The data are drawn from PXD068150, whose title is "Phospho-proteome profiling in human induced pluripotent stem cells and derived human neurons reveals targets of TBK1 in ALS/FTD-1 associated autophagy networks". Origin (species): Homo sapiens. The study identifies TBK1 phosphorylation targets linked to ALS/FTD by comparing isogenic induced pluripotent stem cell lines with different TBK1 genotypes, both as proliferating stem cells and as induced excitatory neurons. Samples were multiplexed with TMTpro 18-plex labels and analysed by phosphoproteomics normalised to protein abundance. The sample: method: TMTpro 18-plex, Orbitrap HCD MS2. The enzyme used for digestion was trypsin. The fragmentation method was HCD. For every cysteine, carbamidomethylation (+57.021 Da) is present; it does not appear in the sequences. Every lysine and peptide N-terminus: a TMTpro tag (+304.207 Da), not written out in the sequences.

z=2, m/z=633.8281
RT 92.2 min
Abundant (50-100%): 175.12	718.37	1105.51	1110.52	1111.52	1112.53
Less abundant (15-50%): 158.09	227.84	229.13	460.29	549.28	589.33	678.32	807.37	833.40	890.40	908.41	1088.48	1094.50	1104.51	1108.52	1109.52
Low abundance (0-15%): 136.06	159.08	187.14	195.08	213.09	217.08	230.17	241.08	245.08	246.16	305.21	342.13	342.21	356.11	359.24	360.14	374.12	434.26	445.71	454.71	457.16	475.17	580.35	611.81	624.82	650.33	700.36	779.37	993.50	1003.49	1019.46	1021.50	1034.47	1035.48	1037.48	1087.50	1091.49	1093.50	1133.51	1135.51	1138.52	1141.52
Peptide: EDEETLAR - 99%
Molecular formula: C46[13C]7H88N12[15N]2O21; Cleavages seen: 7 of 7; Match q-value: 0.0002; From protein: CWF19-like protein 1 (CWF19L1, Q69YN2); Residues: 516-523; Taxon: Homo sapiens; Order not fixed by the main ion series: none
Annotation:
y1-NH3 158.09
y1 175.12
DE-CO internal 217.08
y2-NH3 229.13
DE internal 245.08
y2 246.16
intact tag 305.21
EET-H2O internal 342.13
y3-NH3 342.21
DEE-H2O internal 356.11
y3 359.24
EET internal 360.14
DEE internal 374.12
b1 434.26
y4 460.29
DEET internal 475.17
b2 549.28
y5 589.33
parent-H2O^2 624.82
a3 650.33
b3 678.32
y6-H2O 700.36
y6 718.37
a4 779.37
b4 807.37
y7 833.40
b5-H2O 890.40
b5 908.41
a6 993.50
b6-H2O 1003.49
b6 1021.50